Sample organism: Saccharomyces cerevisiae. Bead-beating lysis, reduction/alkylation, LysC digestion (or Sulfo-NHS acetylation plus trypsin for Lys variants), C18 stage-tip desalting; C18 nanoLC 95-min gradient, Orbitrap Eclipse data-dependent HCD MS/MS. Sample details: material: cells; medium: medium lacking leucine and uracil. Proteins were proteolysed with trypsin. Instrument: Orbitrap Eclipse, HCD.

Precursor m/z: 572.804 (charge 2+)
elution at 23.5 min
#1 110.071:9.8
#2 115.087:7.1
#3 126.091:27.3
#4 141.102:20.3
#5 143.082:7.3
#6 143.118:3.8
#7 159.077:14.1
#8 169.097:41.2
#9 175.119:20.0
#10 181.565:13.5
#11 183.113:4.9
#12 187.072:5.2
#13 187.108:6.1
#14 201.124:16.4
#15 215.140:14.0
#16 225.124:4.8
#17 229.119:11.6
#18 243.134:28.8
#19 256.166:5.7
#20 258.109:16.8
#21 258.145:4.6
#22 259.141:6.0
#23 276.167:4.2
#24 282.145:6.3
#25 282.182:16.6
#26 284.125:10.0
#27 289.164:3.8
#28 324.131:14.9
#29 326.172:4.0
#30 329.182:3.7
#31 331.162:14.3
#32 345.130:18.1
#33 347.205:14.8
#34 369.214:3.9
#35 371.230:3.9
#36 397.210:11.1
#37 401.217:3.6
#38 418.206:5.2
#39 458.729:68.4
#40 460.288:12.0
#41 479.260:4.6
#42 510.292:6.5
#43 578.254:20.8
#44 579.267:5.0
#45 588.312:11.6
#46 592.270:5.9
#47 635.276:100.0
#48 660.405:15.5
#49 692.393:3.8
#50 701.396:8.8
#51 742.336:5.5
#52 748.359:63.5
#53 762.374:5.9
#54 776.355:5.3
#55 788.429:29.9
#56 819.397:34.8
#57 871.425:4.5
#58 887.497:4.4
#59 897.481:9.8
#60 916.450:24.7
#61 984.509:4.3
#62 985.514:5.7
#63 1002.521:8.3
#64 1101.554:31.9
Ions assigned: a2 = 115.09 | imm(K(ac)-17) = 126.09 | b2 = 143.08 | imm(K(ac)) = 143.12 | y1 = 175.12 | b3 = 258.11 | y2 = 289.16 | y3 = 418.21 | y4 = 588.31 | y5 = 701.40 | y6 = 788.43 | y7 = 887.50 | y8-18 = 984.51 | y8 = 1002.52
Candidate: AADVSIK(+42.01)ENR 90%
Modified residues: acetylation on K7
Calculated monoisotopic mass: 1143.5884 Da
Share of listed intensity explained: 17%
Bond coverage: 8 of 9
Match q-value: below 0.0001
Further peaks fit a co-eluting peptide: LDPALGGGSSDR [z=2] - b2 = 229.12 | b3 = 326.17 | b4 = 397.21 | b5 = 510.29 | y6 = 578.25 | y7 = 635.28 | y8 = 748.36 | y9 = 819.40 | y10 = 916.45